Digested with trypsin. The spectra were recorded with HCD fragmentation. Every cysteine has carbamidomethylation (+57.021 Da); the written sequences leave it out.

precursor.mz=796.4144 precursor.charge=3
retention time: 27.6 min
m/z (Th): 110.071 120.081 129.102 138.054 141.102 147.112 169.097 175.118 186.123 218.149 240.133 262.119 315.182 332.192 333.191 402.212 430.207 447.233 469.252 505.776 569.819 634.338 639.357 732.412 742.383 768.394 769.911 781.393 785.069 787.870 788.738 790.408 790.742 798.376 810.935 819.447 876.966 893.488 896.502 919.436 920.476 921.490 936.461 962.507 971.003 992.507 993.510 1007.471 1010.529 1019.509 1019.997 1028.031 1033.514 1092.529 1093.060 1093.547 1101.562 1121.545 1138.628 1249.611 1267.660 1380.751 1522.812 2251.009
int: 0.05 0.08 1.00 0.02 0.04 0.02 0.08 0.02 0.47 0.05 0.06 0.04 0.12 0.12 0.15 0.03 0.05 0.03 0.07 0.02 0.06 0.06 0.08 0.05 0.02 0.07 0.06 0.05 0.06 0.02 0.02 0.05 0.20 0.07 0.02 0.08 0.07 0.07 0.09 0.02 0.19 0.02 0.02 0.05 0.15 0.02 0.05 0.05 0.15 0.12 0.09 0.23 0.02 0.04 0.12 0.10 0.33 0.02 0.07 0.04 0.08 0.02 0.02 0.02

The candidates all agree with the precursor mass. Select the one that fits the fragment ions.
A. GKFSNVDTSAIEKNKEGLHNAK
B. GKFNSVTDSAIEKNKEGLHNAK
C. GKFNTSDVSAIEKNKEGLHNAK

Chosen: C (GKFNTSDVSAIEKNKEGLHNAK). Matched b and y ions per candidate: 21 for A, 23 for B and 26 for C.

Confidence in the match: 99%
Ions assigned:
110.071	imm(H)
120.081	imm(F)
129.102	y1-18
147.112	y1
169.097	b2-17
186.123	b2
218.149	y2
262.119	int. FN
315.182	b3-18
332.192	y3
333.191	b3
430.207	b4-17
447.233	b4
469.252	y4
505.776	y9^2
569.819	y10^2
634.338	y11^2
639.357	y6
768.394	y7
769.911	y14^2
790.408	parent-18^3
790.742	parent-17^3
810.935	y15-17^2
819.447	y15^2
876.966	y16^2
896.502	y8
920.476	y17^2
962.507	y18-17^2
971.003	y18^2
992.507	y9-18
993.510	y9-17
1007.471	b10
1010.529	y9
1019.509	b19-18^2
1019.997	b19-17^2
1028.031	y19^2
1093.060	y20-17^2
1101.562	y20^2
1138.628	y10
1249.611	b12
1267.660	y11
1380.751	y12